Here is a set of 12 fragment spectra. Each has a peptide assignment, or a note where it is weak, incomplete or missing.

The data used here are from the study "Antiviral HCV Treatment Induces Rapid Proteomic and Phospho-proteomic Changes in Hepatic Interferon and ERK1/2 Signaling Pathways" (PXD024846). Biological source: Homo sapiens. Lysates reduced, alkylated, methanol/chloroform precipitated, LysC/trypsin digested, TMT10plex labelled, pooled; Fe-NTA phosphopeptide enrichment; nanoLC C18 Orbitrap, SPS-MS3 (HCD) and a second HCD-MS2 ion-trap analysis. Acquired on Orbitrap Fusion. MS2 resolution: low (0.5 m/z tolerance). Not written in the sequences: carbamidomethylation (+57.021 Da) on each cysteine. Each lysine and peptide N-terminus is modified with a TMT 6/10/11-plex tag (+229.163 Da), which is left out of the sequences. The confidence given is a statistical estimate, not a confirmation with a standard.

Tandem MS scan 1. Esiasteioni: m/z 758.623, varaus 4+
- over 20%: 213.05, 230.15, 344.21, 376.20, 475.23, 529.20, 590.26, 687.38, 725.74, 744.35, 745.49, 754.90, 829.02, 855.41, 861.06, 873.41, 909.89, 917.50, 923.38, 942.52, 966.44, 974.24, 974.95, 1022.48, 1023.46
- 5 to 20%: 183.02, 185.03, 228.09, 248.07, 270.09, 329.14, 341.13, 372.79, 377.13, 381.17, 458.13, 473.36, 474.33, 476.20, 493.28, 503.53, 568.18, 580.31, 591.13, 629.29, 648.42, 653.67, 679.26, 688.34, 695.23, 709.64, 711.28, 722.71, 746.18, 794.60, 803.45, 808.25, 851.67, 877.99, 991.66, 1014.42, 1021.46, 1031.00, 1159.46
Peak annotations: 376.20 (y1) | 861.06 (b14-98^2+) | 744.35 (y5) | 909.89 (b14^2+) | 475.23 (y2) | 687.38 (y4) | 344.21 (y4^2+) | 1023.46 (b16^2+) | 873.41 (y6) | 590.26 (y3) | 974.24 (b16-98^2+) | 754.90 (b12-98^2+) | 745.49 (y5 iso1) | 529.20 (b3) | 917.50 (b15-98^2+) | 966.44 (b15^2+) | 1022.48 (b8-98) | 923.38 (b7-98) | 855.41 (y6-18) | 711.28 (b11-98^2+) | 803.45 (b13-98^2+) | 580.31 (b9-98^2+) | 1021.46 (b7) | 372.79 (y5^2+) | 591.13 (y3 iso1) | 476.20 (y2 iso1) | 688.34 (y4 iso1) | 458.13 (b2) | 653.67 (b10-98^2+) | 629.29 (b9^2+) | 1159.46 (b9-98) | 329.14 (b1) | 1031.00 (b17-98^2+) | 695.23 (b5-98) | 377.13 (y1 iso1) | 1014.42 (b16-18^2+)
Peptide call: VEAPS[Phospho]LDVHM[Oxidation]DSPDINIEGPDVK
Match confidence: confident
Elemental formula: C122[13C]8H210N29[15N]2O47PS; From protein: Neuroblast differentiation-associated protein AHNAK (AHNAK, Q09666)

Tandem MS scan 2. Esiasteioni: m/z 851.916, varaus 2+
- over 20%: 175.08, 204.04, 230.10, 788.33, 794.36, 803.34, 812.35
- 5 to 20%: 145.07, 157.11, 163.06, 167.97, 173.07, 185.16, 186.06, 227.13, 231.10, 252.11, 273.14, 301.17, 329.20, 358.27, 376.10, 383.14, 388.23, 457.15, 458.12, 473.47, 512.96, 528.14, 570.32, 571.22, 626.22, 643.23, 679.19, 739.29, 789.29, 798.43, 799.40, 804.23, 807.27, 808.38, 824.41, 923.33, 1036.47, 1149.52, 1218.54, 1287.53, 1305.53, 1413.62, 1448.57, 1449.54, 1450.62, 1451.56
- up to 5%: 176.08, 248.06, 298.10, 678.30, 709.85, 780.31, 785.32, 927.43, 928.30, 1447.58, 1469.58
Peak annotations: 803.34 (precursor-98^2+) | 175.08 (y1) | 301.17 (b1) | 807.27 (y6) | 457.15 (b3-98) | 273.14 (a1) | 388.23 (b2) | 570.32 (b4-98) | 798.43 (b6-98) | 1413.62 (b10) | 157.11 (y1-18) | 678.30 (y5) | 927.43 (b7-98)
Peptide call: ASS[Phospho]IIDELFQDR
Match confidence: fairly confident
Elemental formula: C68[13C]4H117N17[15N]O27P; From protein: Clusterin (CLU, P10909)

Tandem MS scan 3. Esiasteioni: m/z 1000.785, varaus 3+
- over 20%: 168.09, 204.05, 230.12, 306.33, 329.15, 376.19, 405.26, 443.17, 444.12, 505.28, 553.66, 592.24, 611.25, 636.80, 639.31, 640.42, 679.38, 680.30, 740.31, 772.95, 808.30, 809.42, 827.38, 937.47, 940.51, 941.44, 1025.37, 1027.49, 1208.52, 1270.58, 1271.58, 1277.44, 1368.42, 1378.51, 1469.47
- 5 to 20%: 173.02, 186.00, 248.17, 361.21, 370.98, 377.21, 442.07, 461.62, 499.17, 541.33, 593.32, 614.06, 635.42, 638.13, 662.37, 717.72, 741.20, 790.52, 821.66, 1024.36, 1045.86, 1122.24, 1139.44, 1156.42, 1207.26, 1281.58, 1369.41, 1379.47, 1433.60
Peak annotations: 376.19 (y1) | 443.17 (b2) | 679.38 (y4) | 639.31 (b4) | 809.42 (b6-18) | 592.24 (y3) | 505.28 (y2) | 827.38 (b6) | 808.30 (y5) | 940.51 (b7) | 740.31 (b5) | 329.15 (b1) | 1027.49 (b8) | 1368.42 (y10-98) | 640.42 (b4 iso1) | 937.47 (y6) | 444.12 (b2 iso1) | 680.30 (y4 iso1) | 1208.52 (y9-98) | 1270.58 (b10) | 941.44 (b7 iso1) | 1139.44 (y8) | 377.21 (y1 iso1) | 1024.36 (y7) | 593.32 (y3 iso1) | 741.20 (b5 iso1) | 1156.42 (b19-98^2+ or b9) | 1433.60 (b11) | 717.72 (b11^2+) | 1369.41 (y10-98 iso1)
Peptide call: VNPVTSLSENYTCS[Phospho]DSEESSEK
Match confidence: leaning
Other contenders: VNPVTSLSENYT[Phospho]CSDSEESSEK - doubtful; VNPVTSLSENYTCSDS[Phospho]EESSEK - doubtful
The site of the modification is ambiguous.
From protein: cGMP-inhibited 3',5'-cyclic phosphodiesterase 3A (PDE3A, Q14432)

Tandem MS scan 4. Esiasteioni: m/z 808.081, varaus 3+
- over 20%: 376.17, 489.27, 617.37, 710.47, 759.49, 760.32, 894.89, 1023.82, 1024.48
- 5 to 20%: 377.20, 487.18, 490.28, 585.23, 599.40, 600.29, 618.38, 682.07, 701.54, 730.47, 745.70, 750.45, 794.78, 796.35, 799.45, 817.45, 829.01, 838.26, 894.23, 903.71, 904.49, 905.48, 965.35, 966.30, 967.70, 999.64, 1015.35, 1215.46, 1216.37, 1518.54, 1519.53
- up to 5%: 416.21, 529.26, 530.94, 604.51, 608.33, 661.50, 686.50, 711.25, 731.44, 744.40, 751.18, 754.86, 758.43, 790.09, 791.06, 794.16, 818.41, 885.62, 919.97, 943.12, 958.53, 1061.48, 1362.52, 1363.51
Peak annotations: 1024.48 (b17^2+) | 759.49 (b12^2+) | 894.89 (b15-18^2+) | 617.37 (y3) | 376.17 (y1) | 489.27 (y2) | 710.47 (b11^2+) | 904.49 (y6) | 618.38 (y3 iso1) | 967.70 (b16^2+) | 730.47 (y4) | 682.07 (b10^2+ or b4) | 965.35 (b7) | 817.45 (y5) | 490.28 (y2 iso1) | 599.40 (b9-18^2+ or y3-18) | 1215.46 (b9) | 487.18 (b3-98) | 905.48 (y6 iso1) | 377.20 (y1 iso1) | 799.45 (y5-18) | 585.23 (b3) | 1216.37 (b9 iso1) | 1518.54 (b12) | 966.30 (b7 iso1) | 1362.52 (b10) | 818.41 (y5 iso1) | 731.44 (y4 iso1) | 604.51 (y9^2+) | 1363.51 (b10 iso1) | 608.33 (b9^2+) | 530.94 (y8^2+)
Peptide call: SST[Phospho]PPGESYFGVSSLQLK
Match confidence: tentative
Other contenders: SS[Phospho]TPPGESYFGVSSLQLK - doubtful; S[Phospho]STPPGESYFGVSSLQLK - doubtful; SSTPPGES[Phospho]YFGVSSLQLK - doubtful
The site of the modification is ambiguous.
From protein: Serine/arginine repetitive matrix protein 2 (SRRM2, Q9UQ35)

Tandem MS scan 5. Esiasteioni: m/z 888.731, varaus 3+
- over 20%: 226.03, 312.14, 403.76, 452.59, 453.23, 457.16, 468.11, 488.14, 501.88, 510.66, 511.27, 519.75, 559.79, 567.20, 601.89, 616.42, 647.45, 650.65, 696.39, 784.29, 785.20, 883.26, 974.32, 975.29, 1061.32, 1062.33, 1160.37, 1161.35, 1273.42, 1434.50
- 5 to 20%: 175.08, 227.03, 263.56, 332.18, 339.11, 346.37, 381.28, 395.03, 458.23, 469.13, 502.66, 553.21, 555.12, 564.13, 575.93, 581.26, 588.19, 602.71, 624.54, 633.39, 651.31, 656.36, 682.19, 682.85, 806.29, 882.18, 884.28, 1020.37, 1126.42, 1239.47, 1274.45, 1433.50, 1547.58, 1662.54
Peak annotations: 559.79 (b8^2+) | 510.66 (b8-98^2+) | 403.76 (b6-98^2+) | 457.16 (b3-98) | 1061.32 (y8) | 974.32 (y7) | 975.29 (y7 iso1) | 1160.37 (y9) | 696.39 (b10^2+) | 616.42 (b9^2+) | 452.59 (b6^2+) | 647.45 (b10-98^2+) | 312.14 (y2) | 468.11 (b2) | 1434.50 (y11 iso1) | 567.20 (b9-98^2+) | 1273.42 (y10) | 1433.50 (y11) | 175.08 (y1) | 1274.45 (y10 iso1) | 458.23 (b3-98 iso1) | 395.03 (b5^2+) | 588.19 (y4) | 346.37 (b5-98^2+) | 1020.37 (b8-98) | 806.29 (b6-98) | 555.12 (b3)
Peptide call: S[Phospho]ASPHDVDLCLVSPCEFEHR
Match confidence: tentative
Other contenders: SAS[Phospho]PHDVDLCLVSPCEFEHR - doubtful
The site of the modification is ambiguous.
From protein: Microtubule-associated protein 1S (MAP1S, Q66K74)

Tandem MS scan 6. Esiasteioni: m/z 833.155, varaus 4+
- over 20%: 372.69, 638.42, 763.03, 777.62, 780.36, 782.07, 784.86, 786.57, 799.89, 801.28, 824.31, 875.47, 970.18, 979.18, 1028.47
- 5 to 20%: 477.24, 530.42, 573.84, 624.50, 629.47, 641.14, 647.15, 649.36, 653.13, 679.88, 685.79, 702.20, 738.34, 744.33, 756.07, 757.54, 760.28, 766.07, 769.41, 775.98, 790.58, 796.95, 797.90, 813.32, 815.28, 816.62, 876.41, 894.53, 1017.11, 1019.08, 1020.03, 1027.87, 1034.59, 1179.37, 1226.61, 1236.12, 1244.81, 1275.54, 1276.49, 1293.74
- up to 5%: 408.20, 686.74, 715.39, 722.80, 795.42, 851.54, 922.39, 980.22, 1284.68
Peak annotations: 786.57 (b21-98^3+) | 638.42 (b10^2+) | 372.69 (b5^2+) | 979.18 (y17-98^2+ or y16^2+) | 875.47 (y6) | 1028.47 (y17^2+) | 1275.54 (b10) | 702.20 (b18^3+) | 685.79 (y17^3+) | 1293.74 (y22^2+) | 1019.08 (y17-18^2+) | 1244.81 (y22-98^2+) | 573.84 (b9^2+) | 629.47 (b4) | 756.07 (y11^2+) | 744.33 (b5) | 766.07 (b13^2+) | 1226.61 (y9) | 876.41 (y6 iso1) | 649.36 (y4) | 477.24 (y2) | 816.62 (b14^2+) | 1179.37 (b21-98^2+) | 815.28 (b6) | 408.20 (b6^2+) | 715.39 (b12^2+)
Peptide call: RGEGDAPFSEPGTTSTQRPSS[Phospho]PETATK
Match confidence: leaning
Other contenders: RGEGDAPFSEPGTTSTQRPS[Phospho]SPETATK - doubtful
The site of the modification is ambiguous.
From protein: Serine/arginine repetitive matrix protein 2 (SRRM2, Q9UQ35)

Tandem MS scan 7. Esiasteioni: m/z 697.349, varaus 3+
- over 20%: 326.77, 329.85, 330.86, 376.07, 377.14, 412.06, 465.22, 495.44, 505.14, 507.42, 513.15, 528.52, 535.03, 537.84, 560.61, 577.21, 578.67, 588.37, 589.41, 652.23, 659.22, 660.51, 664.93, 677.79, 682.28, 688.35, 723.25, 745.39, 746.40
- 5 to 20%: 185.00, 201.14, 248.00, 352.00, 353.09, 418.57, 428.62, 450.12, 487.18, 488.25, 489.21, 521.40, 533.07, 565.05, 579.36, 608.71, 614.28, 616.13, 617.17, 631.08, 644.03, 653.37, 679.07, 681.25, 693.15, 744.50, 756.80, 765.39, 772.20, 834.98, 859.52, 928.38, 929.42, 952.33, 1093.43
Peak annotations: 578.67 (b9-98^2+) | 505.14 (y2) | 376.07 (y1) | 723.25 (y4) | 577.21 (b3) | 652.23 (y3) | 664.93 (precursor-98^3+) | 745.39 (b5) | 326.77 (y3^2+) | 653.37 (y3 iso1) | 521.40 (b8-98^2+) | 744.50 (b12-98^2+) | 616.13 (y8^2+) | 928.38 (b7-98) | 487.18 (y2-18)
Peptide call: M[Oxidation]LSPANS[Phospho]LDIAM[Oxidation]EK
Match confidence: confident
Elemental formula: C80[13C]8H151N18[15N]2O31PS2; From protein: Zinc finger protein 40 (HIVEP1, P15822)

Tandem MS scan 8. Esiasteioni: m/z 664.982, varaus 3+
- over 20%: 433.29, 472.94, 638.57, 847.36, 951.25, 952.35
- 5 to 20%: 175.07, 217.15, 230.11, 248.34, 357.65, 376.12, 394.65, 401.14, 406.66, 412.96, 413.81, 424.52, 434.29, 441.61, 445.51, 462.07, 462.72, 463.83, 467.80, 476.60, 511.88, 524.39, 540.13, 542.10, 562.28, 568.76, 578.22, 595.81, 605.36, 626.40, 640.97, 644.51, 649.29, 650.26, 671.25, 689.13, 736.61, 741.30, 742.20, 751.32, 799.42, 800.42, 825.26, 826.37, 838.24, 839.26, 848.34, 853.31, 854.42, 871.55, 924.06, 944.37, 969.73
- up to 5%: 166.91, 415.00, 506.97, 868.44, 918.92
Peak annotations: 472.94 (y7^2+) | 847.36 (y6) | 433.29 (y2) | 463.83 (y7-18^2+) | 649.29 (y4) | 376.12 (y1) | 562.28 (y3) | 838.24 (b6-98) | 751.32 (b5-18) | 671.25 (b5-98) | 650.26 (y4 iso1) | 944.37 (y7) | 839.26 (b6-98 iso1) | 741.30 (a5) | 434.29 (y2 iso1) | 848.34 (y6 iso1) | 217.15 (y2^2+)
Peptide call: GSS[Phospho]VES[Phospho]LPPTSEGK
Match confidence: tentative
Other contenders: GS[Phospho]SVES[Phospho]LPPTSEGK - doubtful; GS[Phospho]S[Phospho]VESLPPTSEGK - doubtful
The site of the modification is ambiguous.
From protein: Mitogen-activated protein kinase kinase kinase 7 (MAP3K7, O43318)

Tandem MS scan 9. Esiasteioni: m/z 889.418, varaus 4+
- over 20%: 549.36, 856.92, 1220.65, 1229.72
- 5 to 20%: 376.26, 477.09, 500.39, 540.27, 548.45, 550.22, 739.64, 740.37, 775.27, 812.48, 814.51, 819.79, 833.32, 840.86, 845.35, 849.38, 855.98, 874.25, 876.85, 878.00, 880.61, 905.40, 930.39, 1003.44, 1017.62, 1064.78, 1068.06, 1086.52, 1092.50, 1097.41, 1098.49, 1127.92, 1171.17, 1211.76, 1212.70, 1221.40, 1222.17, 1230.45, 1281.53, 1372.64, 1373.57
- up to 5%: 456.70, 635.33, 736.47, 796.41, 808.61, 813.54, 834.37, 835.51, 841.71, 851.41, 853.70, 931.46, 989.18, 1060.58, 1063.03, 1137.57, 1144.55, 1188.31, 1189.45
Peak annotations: none made
Peptide call: unassigned

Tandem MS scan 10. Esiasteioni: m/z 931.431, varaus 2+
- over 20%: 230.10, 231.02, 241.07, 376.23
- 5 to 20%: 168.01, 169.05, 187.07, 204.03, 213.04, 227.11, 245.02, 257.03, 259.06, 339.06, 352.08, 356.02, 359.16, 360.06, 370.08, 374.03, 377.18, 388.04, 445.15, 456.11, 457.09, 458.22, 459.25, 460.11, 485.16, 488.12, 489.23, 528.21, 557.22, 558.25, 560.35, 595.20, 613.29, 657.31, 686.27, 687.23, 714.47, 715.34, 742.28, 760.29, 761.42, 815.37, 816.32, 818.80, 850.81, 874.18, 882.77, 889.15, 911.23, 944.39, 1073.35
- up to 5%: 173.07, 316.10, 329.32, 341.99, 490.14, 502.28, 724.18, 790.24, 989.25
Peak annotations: none made
Peptide call: not identified

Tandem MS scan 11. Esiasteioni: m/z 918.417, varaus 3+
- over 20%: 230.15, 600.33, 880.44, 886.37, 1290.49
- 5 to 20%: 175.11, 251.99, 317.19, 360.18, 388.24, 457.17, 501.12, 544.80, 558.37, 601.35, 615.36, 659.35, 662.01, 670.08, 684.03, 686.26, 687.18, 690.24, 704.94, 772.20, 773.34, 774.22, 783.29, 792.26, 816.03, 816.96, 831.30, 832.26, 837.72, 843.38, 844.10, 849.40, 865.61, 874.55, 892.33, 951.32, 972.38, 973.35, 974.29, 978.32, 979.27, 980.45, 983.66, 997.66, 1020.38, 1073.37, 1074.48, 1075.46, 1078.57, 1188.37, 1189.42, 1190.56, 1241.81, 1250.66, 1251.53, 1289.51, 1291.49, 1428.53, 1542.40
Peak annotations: 600.33 (y6) | 1290.49 (b23^2+) | 1289.51 (y13) | 175.11 (y1) | 615.36 (b10-98^2+) | 1073.37 (y11) | 772.20 (y8) | 558.37 (b9-98^2+ or b4-98) | 704.94 (y14-18^2+) | 978.32 (b8-98) | 1188.37 (y12) | 1074.48 (y11 iso1) | 684.03 (b11-98^2+) | 687.18 (b5-98) | 1189.42 (y12 iso1) | 388.24 (y4) | 831.30 (b7-98) | 317.19 (y3) | 457.17 (b3-98) | 773.34 (y8 iso1) | 844.10 (a6) | 501.12 (y5) | 1020.38 (b17^2+) | 783.29 (b12^2+) | 972.38 (y10)
Peptide call: S[Phospho]ASTESGFHNHTDTAEGDVIAAAR
Match confidence: tentative
Other contenders: SASTES[Phospho]GFHNHTDTAEGDVIAAAR - doubtful; SAS[Phospho]TESGFHNHTDTAEGDVIAAAR - doubtful; SAST[Phospho]ESGFHNHTDTAEGDVIAAAR - doubtful
The site of the modification is ambiguous.
From protein: Amyloid-beta A4 precursor protein-binding family A member 1 (APBA1, Q02410)

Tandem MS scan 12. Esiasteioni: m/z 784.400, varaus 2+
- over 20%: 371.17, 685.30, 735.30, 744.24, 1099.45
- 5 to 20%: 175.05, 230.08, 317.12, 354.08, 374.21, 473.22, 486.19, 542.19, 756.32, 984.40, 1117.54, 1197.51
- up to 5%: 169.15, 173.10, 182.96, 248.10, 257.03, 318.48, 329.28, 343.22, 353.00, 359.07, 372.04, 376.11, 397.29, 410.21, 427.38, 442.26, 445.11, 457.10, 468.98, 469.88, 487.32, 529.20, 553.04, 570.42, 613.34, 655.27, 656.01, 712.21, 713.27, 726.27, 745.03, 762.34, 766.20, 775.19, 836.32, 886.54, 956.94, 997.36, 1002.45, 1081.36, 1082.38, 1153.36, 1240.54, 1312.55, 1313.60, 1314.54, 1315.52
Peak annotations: 735.30 (precursor-98^2+) | 371.17 (y3) | 1099.45 (b9-98) | 984.40 (b8-98) | 175.05 (y1) | 486.19 (y4) | 756.32 (b6-98) | 354.08 (y3-17) | 473.22 (b3) | 1197.51 (b9) | 542.19 (b4-98) | 374.21 (b2) | 317.12 (b1) | 655.27 (b5-98) | 836.32 (b6-18) | 257.03 (y2-17) | 372.04 (y3 iso1) | 487.32 (y4 iso1)
Peptide call: SGVS[Phospho]ITIDDPVR
Match confidence: leaning
Other contenders: SGVSIT[Phospho]IDDPVR - doubtful
The site of the modification is ambiguous.
From protein: Apoptotic chromatin condensation inducer in the nucleus (ACIN1, Q9UKV3)